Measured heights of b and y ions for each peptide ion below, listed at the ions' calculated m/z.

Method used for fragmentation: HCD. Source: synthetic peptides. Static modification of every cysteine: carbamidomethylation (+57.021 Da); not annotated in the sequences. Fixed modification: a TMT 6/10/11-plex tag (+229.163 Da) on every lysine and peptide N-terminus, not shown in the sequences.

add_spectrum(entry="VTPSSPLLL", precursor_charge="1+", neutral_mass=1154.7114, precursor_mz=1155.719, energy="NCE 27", mz=[701.403, 430.286, 1024.624, 911.540, 726.440, 827.487, 329.239, 614.371, 455.323, 542.355, 245.186, 798.456], rel_int=[100, 82, 79, 43, 40, 33, 28, 24, 18, 4, 1, 1], ion=["b5", "b2", "b8", "b7", "y7", "y8", "b1", "b4", "y4", "y5", "y2", "b6"])

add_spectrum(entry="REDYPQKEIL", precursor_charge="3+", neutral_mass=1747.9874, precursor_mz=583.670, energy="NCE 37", mz=[315.674, 397.206, 630.341, 1119.661, 752.912, 956.598, 445.732, 509.761, 132.102, 258.161, 478.803, 688.390, 793.404, 193.639, 245.186, 859.545], rel_int=[100, 7, 6, 5, 4, 4, 3, 3, 2, 2, 2, 2, 2, 1, 1, 1], ion=["b3^2", "b4^2", "b3", "y7", "b8^2", "y6", "b5^2", "b6^2", "y1", "b2^2", "y6^2", "b7^2", "b4", "b1^2", "y2", "y5"])

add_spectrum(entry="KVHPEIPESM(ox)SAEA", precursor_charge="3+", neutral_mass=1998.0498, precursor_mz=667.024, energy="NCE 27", mz=[581.871, 694.919, 811.952, 890.987, 738.435, 855.468, 525.329, 219.098, 412.281, 1162.735, 290.135, 377.167, 837.329, 630.397, 611.234], rel_int=[100, 53, 33, 27, 24, 23, 17, 14, 14, 6, 5, 5, 5, 3, 2], ion=["b6^2", "b8^2", "b10^2", "b12^2", "b9^2", "b11^2", "b5^2", "y2", "b3^2", "b6", "y3", "y4", "y8", "b7^2", "y6"])

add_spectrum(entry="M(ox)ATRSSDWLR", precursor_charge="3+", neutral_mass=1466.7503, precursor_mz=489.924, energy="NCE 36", mz=[175.119, 474.282, 546.283, 497.745, 460.241, 763.373, 676.341, 589.309, 288.203, 590.785, 510.765, 377.206, 448.243, 353.199, 440.231, 647.327, 549.290], rel_int=[100, 93, 52, 38, 31, 31, 21, 17, 10, 10, 7, 5, 5, 3, 3, 3, 2], ion=["y1", "y3", "y9^2", "b7^2", "y7^2", "y6", "y5", "y4", "y2", "b8^2", "y8^2", "b1", "b2", "b4^2", "b6^2", "b9^2", "b3"])

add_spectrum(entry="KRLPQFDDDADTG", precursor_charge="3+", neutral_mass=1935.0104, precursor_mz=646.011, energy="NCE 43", mz=[177.087, 787.441, 729.927, 672.414, 372.268, 541.366, 477.337, 428.810, 880.473, 587.428, 614.900, 294.218, 822.959, 292.114], rel_int=[100, 86, 47, 44, 41, 30, 23, 13, 12, 10, 7, 6, 5, 1], ion=["y2", "b9^2", "b8^2", "b7^2", "b2^2", "b5^2", "b4^2", "b3^2", "b11^2", "b1", "b6^2", "b1^2", "b10^2", "y3"])

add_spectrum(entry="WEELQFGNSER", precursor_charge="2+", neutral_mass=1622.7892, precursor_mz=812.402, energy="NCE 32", mz=[175.119, 915.477, 674.335, 787.419, 1208.554, 416.250, 545.292, 950.469, 1079.512, 1449.685, 709.326, 1062.546, 562.258, 837.385, 1233.610, 1119.567, 391.194, 304.162, 505.237, 1320.642], rel_int=[100, 90, 75, 55, 55, 45, 45, 45, 45, 40, 30, 30, 25, 25, 20, 15, 10, 5, 5, 5], ion=["y1", "b5", "b3", "b4", "y10", "b1", "b2", "y8", "y9", "b10", "y6", "b6", "y5", "y7", "b8", "b7", "y3", "y2", "y4", "b9"])

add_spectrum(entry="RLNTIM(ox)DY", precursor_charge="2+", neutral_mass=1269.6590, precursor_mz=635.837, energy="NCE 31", mz=[545.300, 487.786, 414.269, 182.081, 357.727, 827.530, 297.108, 444.144, 714.446, 386.271, 974.565, 613.398, 499.355], rel_int=[100, 30, 27, 23, 23, 23, 18, 16, 14, 7, 7, 5, 2], ion=["b7^2", "b6^2", "b5^2", "y1", "b4^2", "b5", "y2", "y3", "b4", "b1", "b6", "b3", "b2"])

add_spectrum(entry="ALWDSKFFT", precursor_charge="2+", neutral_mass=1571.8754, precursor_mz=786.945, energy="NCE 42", mz=[301.207, 715.398, 414.291, 858.492, 580.347, 600.371, 802.430, 973.519, 653.882, 1159.599, 771.460, 1272.683, 727.416], rel_int=[100, 85, 70, 34, 19, 19, 15, 14, 10, 10, 9, 5, 3], ion=["b1", "b4", "b2", "y5", "b6^2", "b3", "b5", "y6", "b7^2", "y7", "y4", "y8", "b8^2"])

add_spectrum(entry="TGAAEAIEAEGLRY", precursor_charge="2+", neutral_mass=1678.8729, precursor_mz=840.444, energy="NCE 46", mz=[659.356, 730.393, 459.276, 530.314, 508.288, 388.239, 331.218, 843.477, 708.367, 972.520, 338.182, 1021.531, 637.330, 1150.574, 451.266, 837.410, 950.494, 1043.557, 1221.611, 1342.705, 182.081], rel_int=[100, 93, 55, 46, 41, 35, 30, 20, 19, 12, 9, 7, 5, 4, 3, 3, 2, 2, 2, 2, 1], ion=["b5", "b6", "b3", "b4", "y4", "b2", "b1", "b7", "y6", "b8", "y2", "y9", "y5", "y10", "y3", "y7", "y8", "b9", "y11", "b12", "y1"])

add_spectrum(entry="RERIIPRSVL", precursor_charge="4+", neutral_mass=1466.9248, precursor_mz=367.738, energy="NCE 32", mz=[384.251, 413.261, 132.102, 224.477, 571.356, 336.211, 299.866, 262.171, 332.217, 446.284, 392.753, 449.295, 193.639, 474.303, 497.822, 684.440, 231.170, 258.161, 477.316, 541.838, 797.524, 619.388], rel_int=[100, 48, 44, 31, 31, 23, 16, 13, 13, 13, 11, 10, 5, 5, 5, 5, 3, 3, 3, 3, 3, 2], ion=["b7^3", "b8^3", "y1", "b3^3", "y5", "b3^2", "b5^3", "b4^3", "b6^3", "b9^3", "b4^2", "b5^2", "b1^2", "y4", "b6^2", "y6", "y2", "b2^2", "y8^2", "y9^2", "y7", "b8^2"])

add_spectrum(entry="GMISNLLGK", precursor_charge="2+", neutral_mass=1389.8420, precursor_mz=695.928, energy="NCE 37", mz=[433.297, 418.232, 845.475, 732.391, 860.540, 546.381, 958.559, 531.316, 376.276, 287.192, 618.348, 659.465, 973.624, 773.508, 1015.581, 1104.665], rel_int=[100, 87, 79, 76, 73, 65, 55, 54, 35, 33, 33, 30, 28, 26, 18, 11], ion=["y2", "b2", "b6", "b5", "y6", "y3", "b7", "b3", "y1", "b1", "b4", "y4", "y7", "y5", "b8", "y8"])

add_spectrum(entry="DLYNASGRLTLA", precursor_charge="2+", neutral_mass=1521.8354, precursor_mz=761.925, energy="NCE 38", mz=[345.197, 1178.653, 458.281, 735.387, 553.793, 621.345, 806.425, 1065.569, 717.401, 902.505, 788.462, 893.457, 660.859, 203.139, 630.393, 950.478, 610.335], rel_int=[100, 39, 37, 35, 32, 29, 25, 23, 15, 15, 14, 12, 11, 9, 6, 5, 3], ion=["b1", "y11", "b2", "b4", "b8^2", "b3", "b5", "y10", "b11^2", "y9", "y8", "b6", "b10^2", "y2", "y6", "b7", "b9^2"])

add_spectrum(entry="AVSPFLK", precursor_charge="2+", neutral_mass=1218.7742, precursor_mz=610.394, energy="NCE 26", mz=[733.481, 487.308, 820.513, 400.276, 301.207, 919.581, 376.276, 844.513, 731.429, 489.360], rel_int=[100, 96, 95, 90, 61, 54, 37, 26, 14, 10], ion=["y4", "b3", "y5", "b2", "b1", "y6", "y1", "b6", "b5", "y2"])

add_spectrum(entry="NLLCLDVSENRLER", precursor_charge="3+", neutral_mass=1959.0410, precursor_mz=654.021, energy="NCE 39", mz=[501.770, 175.119, 570.381, 457.297, 958.523, 730.412, 903.464, 893.472, 417.246, 695.841, 808.925, 752.383, 304.162, 452.236, 772.409, 287.177, 559.283, 687.390, 1002.533, 408.720, 615.826, 828.951, 1117.560], rel_int=[100, 48, 44, 42, 30, 23, 18, 12, 10, 6, 6, 5, 4, 4, 4, 3, 3, 3, 3, 2, 2, 2, 1], ion=["y8^2", "y1", "b3", "b2", "b6", "b4", "y7", "b13^2", "y3", "y11^2", "y13^2", "y12^2", "y2", "y7^2", "b11^2", "y4^2", "y9^2", "y5", "y8", "y6^2", "y10^2", "b12^2", "y9"])